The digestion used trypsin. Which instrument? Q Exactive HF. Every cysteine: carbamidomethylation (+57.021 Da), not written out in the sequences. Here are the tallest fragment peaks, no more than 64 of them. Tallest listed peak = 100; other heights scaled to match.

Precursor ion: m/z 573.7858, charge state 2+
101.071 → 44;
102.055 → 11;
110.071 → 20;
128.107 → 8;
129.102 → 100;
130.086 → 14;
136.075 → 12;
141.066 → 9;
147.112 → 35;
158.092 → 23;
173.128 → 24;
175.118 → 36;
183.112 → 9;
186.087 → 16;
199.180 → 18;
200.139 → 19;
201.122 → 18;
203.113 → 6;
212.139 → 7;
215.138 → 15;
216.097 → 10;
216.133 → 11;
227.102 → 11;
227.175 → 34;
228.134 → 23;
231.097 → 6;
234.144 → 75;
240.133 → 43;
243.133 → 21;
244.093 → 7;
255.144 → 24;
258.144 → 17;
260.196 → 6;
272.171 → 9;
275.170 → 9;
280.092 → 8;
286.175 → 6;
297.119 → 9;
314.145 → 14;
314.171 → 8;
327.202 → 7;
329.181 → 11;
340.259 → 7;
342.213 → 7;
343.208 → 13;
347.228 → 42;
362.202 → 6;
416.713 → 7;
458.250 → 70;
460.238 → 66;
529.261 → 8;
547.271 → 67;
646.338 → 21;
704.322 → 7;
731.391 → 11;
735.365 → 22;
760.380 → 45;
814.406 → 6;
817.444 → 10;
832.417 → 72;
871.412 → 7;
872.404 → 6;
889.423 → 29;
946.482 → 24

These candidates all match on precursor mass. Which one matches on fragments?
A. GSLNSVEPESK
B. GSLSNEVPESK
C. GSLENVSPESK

The answer is C, GSLENVSPESK. b and y ions matched to peaks: 5 for A, 5 for B and 8 for C.

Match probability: 99%
Explained peaks:
102.055  immonium E
129.102  y1-H2O
130.086  y1-NH3
147.112  y1
216.133  y2-H2O
234.144  y2
240.133  b3-H2O
258.144  b3
460.238  y4
529.261  y5-H2O
547.271  y5
646.338  y6
760.380  y7
871.412  y8-H2O
872.404  y8-NH3
889.423  y8